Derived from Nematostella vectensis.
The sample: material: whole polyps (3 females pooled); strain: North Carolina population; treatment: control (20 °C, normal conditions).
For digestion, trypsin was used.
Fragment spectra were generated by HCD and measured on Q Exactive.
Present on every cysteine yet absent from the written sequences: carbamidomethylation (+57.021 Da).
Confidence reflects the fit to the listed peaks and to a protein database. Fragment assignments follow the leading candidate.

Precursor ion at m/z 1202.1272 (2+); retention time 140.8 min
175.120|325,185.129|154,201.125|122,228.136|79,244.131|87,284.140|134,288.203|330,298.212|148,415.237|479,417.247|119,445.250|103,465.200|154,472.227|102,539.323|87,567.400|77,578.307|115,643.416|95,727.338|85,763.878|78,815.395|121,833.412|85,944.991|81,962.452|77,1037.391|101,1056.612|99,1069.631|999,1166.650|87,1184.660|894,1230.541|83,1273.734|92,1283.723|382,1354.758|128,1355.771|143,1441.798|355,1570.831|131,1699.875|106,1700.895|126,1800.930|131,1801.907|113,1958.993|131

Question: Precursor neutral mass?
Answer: 2402.240 Da, obtained as 2 × (m/z − 1.00728).

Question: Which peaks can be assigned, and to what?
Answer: y9 1069.631, y10 1184.660, y11 1283.723, y13 1441.798, y2 288.203, y1 175.120, b2 185.129, b3 298.212, y12 isotope 1355.771, y18 1958.993, y14 1570.831, y16 1800.930, y12 1354.758, b8-H2O 815.395, y3 417.247, y15 1699.875, b4 445.250, y5 643.416, y10-H2O 1166.650, b6-CH4SO 539.323, b8 833.412, b9 962.452

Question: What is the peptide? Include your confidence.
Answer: IAIM[Oxidation]GTTEESAVDPLTDILELR, probability 99%